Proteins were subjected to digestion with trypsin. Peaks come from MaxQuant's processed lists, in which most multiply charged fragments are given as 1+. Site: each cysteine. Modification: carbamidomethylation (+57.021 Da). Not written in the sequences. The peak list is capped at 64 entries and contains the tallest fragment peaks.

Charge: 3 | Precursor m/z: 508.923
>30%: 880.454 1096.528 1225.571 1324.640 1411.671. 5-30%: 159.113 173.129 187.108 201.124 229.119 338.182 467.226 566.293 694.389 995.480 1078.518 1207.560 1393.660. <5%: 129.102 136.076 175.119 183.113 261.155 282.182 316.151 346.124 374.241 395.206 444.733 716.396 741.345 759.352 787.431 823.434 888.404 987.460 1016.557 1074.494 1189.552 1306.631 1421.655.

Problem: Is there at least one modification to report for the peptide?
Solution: No, there is none to report.

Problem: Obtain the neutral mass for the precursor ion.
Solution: Computed: 1523.747 Da. Method: (m/z − 1.00728) × 3.

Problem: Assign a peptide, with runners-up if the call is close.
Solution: ISVETDGEKVEYR
Estimated confidence: 0.99

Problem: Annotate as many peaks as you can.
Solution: 136.08 (imm. Y) | 159.11 (internal-SV-28) | 173.13 (a2) | 175.12 (y1) | 183.11 (b2-18) | 187.11 (internal-SV) | 201.12 (b2) | 229.12 (internal-VE) | 282.18 (b3-18) | 316.15 (internal-SVE) | 338.18 (y2) | 346.12 (internal-ETD) | 467.23 (y3) | 566.29 (y4) | 694.39 (y5) | 823.43 (y6) | 880.45 (y7) | 995.48 (y8) | 1078.52 (y9-18) | 1096.53 (y9) | 1207.56 (y10-18) | 1225.57 (y10) | 1306.63 (y11-18) | 1324.64 (y11) | 1393.66 (y12-18) | 1411.67 (y12)